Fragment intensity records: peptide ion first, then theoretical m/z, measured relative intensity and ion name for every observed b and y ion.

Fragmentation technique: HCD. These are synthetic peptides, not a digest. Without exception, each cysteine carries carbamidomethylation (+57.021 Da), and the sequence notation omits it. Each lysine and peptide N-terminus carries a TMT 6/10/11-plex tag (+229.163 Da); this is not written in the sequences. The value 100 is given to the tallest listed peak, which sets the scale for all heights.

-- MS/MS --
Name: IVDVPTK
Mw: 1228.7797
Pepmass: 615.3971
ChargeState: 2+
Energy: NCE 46
(343.254 41.0%) <b1+>
(376.276 32.0%) <y1+>
(442.323 12.0%) <b2+>
(477.323 11.0%) <y2+>
(557.350 100.0%) <b3+>
(574.376 51.0%) <y3+>
(656.418 8.0%) <b4+>
(673.445 11.0%) <y4+>
(788.472 2.0%) <y5+>
(887.540 2.0%) <y6+>

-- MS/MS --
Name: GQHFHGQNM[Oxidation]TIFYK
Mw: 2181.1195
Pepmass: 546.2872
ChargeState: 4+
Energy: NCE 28
(270.173 4.0%) <y2++>
(343.707 5.0%) <y3++>
(350.192 2.0%) <b4++>
(376.276 38.0%) <y1+>
(379.191 7.0%) <b8+++>
(418.722 3.0%) <b5++>
(428.203 25.0%) <b9+++>
(461.886 15.0%) <b10+++>
(499.580 1.0%) <b11+++>
(511.262 7.0%) <b7++>
(539.339 55.0%) <y2+>
(552.309 3.0%) <b3+>
(568.283 33.0%) <b8++>
(641.801 21.0%) <b9++>
(686.407 100.0%) <y3+>
(692.325 29.0%) <b10++>
(699.378 2.0%) <b4+>
(748.867 12.0%) <b11++>
(799.492 7.0%) <y4+>
(822.401 4.0%) <b12++>
(836.436 3.0%) <b5+>
(900.539 2.0%) <y5+>

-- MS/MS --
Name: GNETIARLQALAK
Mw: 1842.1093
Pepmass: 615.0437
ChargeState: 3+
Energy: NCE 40
(287.192 17.7%) <b1+>
(376.276 79.4%) <y1+>
(401.235 23.5%) <b2+>
(447.313 100.0%) <y2+>
(486.277 32.3%) <b7++>
(514.843 5.9%) <y7++>
(530.277 55.9%) <b3+>
(542.819 5.9%) <b8++>
(550.361 5.9%) <y8++>
(560.397 67.6%) <y3+>
(631.325 88.2%) <b4+>
(631.434 64.7%) <y4+>
(642.367 20.6%) <b10++>
(657.427 32.3%) <y10++>
(698.909 26.5%) <b11++>
(721.948 11.8%) <y11++>
(734.428 17.7%) <b12++>
(744.409 76.5%) <b5+>
(759.493 35.3%) <y5+>
(778.970 8.8%) <y12++>
(815.446 41.2%) <b6+>
(872.577 32.3%) <y6+>
(971.547 5.9%) <b7+>
(1212.690 2.9%) <b9+>
(1283.727 8.8%) <b10+>
(1396.811 2.9%) <b11+>

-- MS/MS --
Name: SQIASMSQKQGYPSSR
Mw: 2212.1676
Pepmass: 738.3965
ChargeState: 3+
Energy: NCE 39
(175.119 100.0%) <y1+>
(262.151 17.8%) <y2+>
(317.202 55.6%) <b1+>
(445.261 80.0%) <b2+>
(446.236 73.3%) <y4+>
(558.345 48.9%) <b3+>
(609.299 13.3%) <y5+>
(629.382 37.8%) <b4+>
(666.321 42.2%) <y6+>
(710.405 22.2%) <b9++>
(716.414 46.7%) <b5+>
(774.434 11.1%) <b10++>
(802.945 22.2%) <b11++>
(828.422 13.3%) <y13++>
(847.455 13.3%) <b6+>
(884.477 20.0%) <b12++>
(934.487 13.3%) <b7+>
(1020.035 24.4%) <b15++>
(1062.545 17.8%) <b8+>